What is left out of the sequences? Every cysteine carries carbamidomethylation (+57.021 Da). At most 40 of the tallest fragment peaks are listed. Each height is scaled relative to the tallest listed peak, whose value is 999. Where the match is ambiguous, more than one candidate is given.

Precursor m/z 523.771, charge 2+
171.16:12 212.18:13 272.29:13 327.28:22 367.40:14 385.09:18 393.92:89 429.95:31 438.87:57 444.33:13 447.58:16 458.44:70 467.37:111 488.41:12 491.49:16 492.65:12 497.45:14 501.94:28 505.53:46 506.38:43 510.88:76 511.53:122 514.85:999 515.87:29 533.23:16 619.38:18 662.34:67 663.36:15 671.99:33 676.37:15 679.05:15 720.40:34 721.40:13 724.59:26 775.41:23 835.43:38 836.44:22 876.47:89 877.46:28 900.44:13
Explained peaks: precursor-H2O++ 514.85, y7 876.47, y5 662.34, y7++ 438.87, y7 M+1 877.46, y6 775.41, y5 M+1 663.36, b8 900.44
Ranked matches: {"VATLEEEQK": "99%"}
Formula: C44H75N11O18
Theoretical neutral mass: 1045.5292 Da
Matched intensity: 55%
Bond coverage: 4 of 8
Neutral mass: 1045.527 Da
Residues whose order the peaks leave open: V1-A2, E5-Q8

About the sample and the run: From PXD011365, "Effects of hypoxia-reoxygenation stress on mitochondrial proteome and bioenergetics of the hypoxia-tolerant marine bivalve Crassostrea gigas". Species sampled: Magallana gigas. Experimental condition: material: gill mitochondria; extract: phosphoprotein-enriched mitochondrial proteins. Enzyme used for proteolysis: trypsin. MS2 resolution: low (0.5 m/z tolerance).